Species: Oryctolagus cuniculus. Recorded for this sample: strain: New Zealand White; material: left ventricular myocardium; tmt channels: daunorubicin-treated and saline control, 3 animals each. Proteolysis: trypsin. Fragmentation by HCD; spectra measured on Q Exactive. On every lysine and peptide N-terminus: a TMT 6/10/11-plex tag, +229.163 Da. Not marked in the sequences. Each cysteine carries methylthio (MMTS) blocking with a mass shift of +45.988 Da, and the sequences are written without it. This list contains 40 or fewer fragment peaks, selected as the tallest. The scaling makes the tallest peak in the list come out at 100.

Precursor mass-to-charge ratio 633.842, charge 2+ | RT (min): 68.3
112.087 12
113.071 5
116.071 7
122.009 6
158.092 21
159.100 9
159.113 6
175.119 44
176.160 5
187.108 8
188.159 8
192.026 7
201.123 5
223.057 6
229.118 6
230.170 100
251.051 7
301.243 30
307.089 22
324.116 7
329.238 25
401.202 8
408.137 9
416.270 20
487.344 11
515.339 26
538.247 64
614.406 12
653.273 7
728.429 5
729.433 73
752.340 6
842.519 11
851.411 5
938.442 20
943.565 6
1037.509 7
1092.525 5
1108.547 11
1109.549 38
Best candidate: VSVVDLTCR, 99%
Modifications: only the fixed ones | Elemental formula: C50[13C]4H96N13[15N]O16S2 | Calculated monoisotopic mass: 1265.6675 Da | Share of listed intensity explained: 84% | Cleavages seen: 8 of 8 | Specificity: one end was not made by the enzyme
Peak labels: intact tag 230.17, b(5) 729.43, y(4) 538.25, y(1) 175.12, a(1) 301.24, b(3) 515.34, b(1) 329.24, y(2)-NH3 307.09, y(1)-NH3 158.09, b(2) 416.27, y(8) 938.44, b(4) 614.41, immonium R-NH3 112.09, a(3) 487.34, b(6) 842.52, y(3)-NH3 408.14, int(SVVD) 401.20, int(SV) 187.11, y(2) 324.12, y(5) 653.27, int(TC) 251.05, y(6) 752.34, int(TC-CO) 223.06, int(DL) 229.12, b(7) 943.57, int(SV-CO) 159.11, int(DL-CO) 201.12, y(7) 851.41